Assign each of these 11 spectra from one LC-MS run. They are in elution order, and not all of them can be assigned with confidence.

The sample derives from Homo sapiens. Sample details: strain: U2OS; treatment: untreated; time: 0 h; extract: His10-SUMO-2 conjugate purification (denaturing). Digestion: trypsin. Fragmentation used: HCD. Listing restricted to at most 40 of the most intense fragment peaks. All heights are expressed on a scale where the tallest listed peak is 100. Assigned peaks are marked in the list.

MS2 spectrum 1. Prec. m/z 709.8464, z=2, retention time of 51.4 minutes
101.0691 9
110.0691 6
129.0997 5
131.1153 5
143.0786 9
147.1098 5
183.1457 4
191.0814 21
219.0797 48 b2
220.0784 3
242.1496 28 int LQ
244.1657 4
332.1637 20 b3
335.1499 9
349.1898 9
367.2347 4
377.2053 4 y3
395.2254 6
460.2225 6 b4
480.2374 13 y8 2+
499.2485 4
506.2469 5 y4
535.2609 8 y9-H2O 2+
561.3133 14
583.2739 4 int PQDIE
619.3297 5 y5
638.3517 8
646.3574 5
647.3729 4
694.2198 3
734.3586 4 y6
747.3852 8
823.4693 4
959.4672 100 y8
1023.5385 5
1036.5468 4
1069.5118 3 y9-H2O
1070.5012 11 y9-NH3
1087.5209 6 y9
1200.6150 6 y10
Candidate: SMLQPQDIETEK
Confidence in the match: confident

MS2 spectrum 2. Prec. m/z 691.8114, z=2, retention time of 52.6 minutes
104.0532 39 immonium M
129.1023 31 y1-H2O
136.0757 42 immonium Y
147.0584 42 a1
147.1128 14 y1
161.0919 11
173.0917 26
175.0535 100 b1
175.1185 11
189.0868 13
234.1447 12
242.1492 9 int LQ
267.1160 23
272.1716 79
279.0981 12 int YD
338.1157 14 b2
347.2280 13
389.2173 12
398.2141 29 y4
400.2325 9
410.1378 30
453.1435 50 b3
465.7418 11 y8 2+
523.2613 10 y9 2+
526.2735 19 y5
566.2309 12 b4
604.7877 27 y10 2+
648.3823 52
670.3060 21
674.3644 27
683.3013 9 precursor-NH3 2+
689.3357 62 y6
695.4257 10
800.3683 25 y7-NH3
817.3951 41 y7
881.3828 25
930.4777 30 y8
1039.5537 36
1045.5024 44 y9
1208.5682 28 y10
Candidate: (carb)-MYDLQYQGGHK
Confidence in the match: confident

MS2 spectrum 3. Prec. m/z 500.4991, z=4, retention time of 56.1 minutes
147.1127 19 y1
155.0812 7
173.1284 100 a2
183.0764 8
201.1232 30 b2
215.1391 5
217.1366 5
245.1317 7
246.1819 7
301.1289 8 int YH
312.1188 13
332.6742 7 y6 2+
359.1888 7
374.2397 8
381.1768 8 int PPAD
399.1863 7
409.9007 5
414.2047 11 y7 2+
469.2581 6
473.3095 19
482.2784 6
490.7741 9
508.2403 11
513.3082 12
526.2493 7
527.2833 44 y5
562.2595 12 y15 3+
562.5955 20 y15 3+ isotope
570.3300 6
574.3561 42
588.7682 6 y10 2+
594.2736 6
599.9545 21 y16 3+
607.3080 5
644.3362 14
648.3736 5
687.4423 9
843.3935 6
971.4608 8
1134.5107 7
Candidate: SLLSGNHIAYDYHPPADK at M+1
Confidence in the match: probable

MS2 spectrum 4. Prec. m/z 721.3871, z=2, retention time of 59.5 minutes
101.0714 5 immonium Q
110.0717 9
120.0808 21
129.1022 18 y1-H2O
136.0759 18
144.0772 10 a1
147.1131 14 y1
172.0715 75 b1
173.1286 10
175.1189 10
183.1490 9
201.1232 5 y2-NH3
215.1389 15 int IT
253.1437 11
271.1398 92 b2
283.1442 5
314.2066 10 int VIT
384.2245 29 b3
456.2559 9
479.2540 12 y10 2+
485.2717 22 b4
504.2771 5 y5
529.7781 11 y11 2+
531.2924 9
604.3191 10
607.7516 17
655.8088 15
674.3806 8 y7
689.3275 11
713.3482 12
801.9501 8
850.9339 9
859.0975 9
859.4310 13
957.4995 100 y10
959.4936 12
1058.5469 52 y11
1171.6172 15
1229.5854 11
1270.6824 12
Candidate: (carb)-QVITPGEGIAQSAK
Confidence in the match: confident

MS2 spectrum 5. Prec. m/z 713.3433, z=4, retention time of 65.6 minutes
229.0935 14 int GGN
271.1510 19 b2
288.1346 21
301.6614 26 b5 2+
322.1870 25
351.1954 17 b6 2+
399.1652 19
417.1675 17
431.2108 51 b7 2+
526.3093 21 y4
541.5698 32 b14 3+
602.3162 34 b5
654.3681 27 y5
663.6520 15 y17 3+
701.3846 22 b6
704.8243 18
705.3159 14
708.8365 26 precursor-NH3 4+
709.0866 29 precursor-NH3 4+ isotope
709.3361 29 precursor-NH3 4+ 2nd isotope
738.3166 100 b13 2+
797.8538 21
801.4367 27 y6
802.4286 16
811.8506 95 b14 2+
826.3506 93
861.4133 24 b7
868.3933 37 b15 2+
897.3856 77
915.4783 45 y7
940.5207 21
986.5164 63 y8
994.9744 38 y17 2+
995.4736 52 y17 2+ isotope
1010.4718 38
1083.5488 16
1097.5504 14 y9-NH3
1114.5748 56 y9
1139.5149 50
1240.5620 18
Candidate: NRPPHVC(cam)PEC(cam)GGNFLQANFQTHLR at M+1
Confidence in the match: probable

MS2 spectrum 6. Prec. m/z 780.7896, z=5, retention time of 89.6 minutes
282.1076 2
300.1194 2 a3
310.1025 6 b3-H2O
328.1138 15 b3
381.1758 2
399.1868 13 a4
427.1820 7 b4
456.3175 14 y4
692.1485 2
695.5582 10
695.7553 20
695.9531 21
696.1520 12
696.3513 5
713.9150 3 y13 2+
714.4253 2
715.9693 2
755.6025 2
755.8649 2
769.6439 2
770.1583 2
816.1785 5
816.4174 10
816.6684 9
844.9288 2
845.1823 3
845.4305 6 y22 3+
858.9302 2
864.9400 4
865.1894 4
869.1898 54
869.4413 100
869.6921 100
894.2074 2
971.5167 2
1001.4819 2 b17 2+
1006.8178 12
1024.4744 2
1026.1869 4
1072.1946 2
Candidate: (pyro)-QSEVPDSVYQHLVQDRHNENDSGRELVITDPVIK
Confidence in the match: possible

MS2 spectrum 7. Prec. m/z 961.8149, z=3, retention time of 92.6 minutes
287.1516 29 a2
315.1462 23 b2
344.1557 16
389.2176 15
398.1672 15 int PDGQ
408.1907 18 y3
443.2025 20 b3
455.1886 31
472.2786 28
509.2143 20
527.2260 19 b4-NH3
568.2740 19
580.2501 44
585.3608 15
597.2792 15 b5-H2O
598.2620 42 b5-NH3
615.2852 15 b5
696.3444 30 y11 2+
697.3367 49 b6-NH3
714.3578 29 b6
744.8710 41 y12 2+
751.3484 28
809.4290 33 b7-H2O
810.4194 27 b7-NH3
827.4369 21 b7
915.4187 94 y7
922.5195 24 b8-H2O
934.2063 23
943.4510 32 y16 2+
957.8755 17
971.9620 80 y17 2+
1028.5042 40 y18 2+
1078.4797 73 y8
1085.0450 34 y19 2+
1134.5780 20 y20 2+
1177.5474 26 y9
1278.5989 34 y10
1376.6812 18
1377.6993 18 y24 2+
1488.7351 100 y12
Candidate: QWQTAVIIGPDGQPLTVYPC(cam)HIC(cam)TK at M+1
Confidence in the match: probable

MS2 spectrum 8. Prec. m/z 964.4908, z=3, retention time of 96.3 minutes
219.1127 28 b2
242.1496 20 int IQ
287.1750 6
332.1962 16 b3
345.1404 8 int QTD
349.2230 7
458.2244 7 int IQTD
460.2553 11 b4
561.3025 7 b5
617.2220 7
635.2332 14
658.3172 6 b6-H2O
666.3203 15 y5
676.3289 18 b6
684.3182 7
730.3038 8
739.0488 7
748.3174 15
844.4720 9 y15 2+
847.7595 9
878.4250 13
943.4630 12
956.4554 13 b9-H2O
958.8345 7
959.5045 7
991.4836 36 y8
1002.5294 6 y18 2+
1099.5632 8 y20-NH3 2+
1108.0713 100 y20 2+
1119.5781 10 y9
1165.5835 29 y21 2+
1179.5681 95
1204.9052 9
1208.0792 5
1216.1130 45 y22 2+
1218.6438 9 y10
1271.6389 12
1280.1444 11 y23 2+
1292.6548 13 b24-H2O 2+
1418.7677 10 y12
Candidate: FAIQTDPNSNDGLVTVVKPIDFETNR at M+1
Confidence in the match: probable

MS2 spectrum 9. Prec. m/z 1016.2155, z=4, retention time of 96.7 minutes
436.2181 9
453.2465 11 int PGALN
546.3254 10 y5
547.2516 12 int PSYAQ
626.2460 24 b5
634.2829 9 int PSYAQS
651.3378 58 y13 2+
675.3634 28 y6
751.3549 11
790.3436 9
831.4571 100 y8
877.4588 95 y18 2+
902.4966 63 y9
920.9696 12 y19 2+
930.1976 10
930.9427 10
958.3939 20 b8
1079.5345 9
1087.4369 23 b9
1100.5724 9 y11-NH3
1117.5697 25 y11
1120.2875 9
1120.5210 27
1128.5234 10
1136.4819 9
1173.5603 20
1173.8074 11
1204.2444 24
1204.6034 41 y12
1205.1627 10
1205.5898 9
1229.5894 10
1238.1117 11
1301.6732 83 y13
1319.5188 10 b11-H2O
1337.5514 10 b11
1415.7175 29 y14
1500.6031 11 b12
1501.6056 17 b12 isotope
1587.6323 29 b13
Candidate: DSPYYQGFESYYSPSYAQSSPGALNPSSQAGVESQALK at M+1
Confidence in the match: probable

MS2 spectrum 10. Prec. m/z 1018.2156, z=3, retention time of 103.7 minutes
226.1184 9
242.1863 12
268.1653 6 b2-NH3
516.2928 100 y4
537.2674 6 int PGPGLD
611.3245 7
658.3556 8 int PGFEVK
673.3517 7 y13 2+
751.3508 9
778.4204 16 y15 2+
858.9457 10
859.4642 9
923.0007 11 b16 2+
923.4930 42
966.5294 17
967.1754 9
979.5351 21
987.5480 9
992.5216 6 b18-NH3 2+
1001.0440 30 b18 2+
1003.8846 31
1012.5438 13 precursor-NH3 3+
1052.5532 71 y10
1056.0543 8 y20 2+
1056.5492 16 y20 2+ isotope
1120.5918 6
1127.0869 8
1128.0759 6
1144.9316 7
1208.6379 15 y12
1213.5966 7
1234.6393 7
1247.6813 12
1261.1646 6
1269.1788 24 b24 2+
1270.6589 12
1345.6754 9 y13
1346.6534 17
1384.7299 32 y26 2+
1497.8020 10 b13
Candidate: (carb)-LKPGFEVKPSELEPLHGVPGPGLDPFPR
Confidence in the match: probable

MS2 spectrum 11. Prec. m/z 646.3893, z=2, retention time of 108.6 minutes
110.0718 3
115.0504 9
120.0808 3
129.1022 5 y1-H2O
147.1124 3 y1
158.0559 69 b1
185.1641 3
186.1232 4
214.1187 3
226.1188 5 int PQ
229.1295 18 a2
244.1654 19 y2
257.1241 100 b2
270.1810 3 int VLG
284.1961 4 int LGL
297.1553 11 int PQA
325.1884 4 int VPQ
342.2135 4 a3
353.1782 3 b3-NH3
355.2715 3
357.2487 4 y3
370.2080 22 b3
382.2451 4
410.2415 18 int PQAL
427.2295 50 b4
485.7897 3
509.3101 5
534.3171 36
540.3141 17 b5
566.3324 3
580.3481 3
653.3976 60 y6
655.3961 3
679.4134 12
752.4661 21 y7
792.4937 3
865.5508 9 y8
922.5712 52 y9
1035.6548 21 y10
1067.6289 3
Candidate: (carb)-NVLGLVPQALPK
Confidence in the match: confident